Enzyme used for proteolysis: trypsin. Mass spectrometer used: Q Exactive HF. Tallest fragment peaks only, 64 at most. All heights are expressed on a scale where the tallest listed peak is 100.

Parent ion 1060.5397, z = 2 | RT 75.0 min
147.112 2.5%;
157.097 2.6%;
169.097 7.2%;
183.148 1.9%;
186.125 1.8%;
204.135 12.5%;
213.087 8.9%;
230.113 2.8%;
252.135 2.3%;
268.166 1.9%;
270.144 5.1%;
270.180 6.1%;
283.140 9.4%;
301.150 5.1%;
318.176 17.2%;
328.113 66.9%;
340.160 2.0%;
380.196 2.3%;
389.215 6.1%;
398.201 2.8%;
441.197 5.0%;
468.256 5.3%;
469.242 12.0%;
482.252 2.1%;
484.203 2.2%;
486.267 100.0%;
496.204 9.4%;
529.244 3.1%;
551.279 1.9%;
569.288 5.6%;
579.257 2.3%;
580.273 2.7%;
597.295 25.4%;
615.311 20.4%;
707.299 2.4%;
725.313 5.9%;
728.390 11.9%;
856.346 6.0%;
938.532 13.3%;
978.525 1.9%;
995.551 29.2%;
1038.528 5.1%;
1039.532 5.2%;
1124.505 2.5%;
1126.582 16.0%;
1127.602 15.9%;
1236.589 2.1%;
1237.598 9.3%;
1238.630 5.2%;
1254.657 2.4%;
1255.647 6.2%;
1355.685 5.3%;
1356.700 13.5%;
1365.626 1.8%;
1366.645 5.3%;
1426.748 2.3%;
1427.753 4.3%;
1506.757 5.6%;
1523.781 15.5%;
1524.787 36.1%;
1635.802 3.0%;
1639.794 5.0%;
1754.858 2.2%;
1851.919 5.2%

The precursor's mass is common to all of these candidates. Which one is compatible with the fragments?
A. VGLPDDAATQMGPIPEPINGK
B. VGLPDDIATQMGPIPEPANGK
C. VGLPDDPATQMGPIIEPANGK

The answer is VGLPDDPATQMGPIIEPANGK, option C. Matching b and y ions: 9 for A, 12 for B and 18 for C.

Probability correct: 99%
Marked peaks:
147.112,y1
204.135,y2
318.176,y3
389.215,y4
486.267,y5
615.311,y6
728.390,y7
938.532,y9
995.551,y10
1126.582,y11
1254.657,y12
1355.685,y13
1426.748,y14
1523.781,y15
157.097,b2
270.180,b3
482.252,b5
597.295,b6
186.125,y2-H2O
301.150,y3-NH3
469.242,y5-NH3
978.525,y10-NH3
1506.757,y15-NH3
569.288,a6
169.097,int. PA
213.087,int. PD
230.113,int. TQ
252.135,int. PAT-H2O
268.166,int. GLP
270.144,int. PAT
283.140,int. PAN
328.113,int. PDD
340.160,int. PANG
398.201,int. PATQ
441.197,int. LPDD
496.204,int. PDDPA
529.244,int. PATQM